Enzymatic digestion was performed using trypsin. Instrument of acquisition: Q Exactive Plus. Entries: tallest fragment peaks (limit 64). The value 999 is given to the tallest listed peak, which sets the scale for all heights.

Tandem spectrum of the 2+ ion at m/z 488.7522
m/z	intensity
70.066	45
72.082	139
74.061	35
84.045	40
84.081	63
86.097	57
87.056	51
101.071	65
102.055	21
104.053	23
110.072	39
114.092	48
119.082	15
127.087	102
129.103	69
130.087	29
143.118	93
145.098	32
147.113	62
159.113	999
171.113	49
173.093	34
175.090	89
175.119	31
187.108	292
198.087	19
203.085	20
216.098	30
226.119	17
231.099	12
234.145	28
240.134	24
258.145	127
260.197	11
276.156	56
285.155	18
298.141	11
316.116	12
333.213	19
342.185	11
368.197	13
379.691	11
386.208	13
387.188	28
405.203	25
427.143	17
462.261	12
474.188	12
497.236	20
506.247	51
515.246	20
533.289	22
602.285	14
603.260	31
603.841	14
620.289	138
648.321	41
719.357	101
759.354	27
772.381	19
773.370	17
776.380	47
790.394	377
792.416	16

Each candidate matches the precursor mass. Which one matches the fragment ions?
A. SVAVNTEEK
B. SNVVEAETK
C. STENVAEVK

Candidate A. Matched ions (b and y): 8 for A, 1 for B and 2 for C.

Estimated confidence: 99%
Fragment annotation:
ion	m/z
y1	147.113
y2	276.156
y4	506.247
y5	620.289
y6	719.357
y7	790.394
b2	187.108
b3	258.145
y1-H2O	129.103
y1-NH3	130.087
y3-H2O	387.188
y5-NH3	603.260
y7-H2O	772.381
y7-NH3	773.370
b3-H2O	240.134
a2	159.113
internal VA-CO	143.118
internal VA	171.113
internal NT-H2O	198.087
internal NT	216.098
internal TE	231.099
internal AVN	285.155
immonium V	72.082
immonium T	74.061
immonium E-H2O	84.045
immonium K-NH3	84.081
immonium N	87.056
immonium E	102.055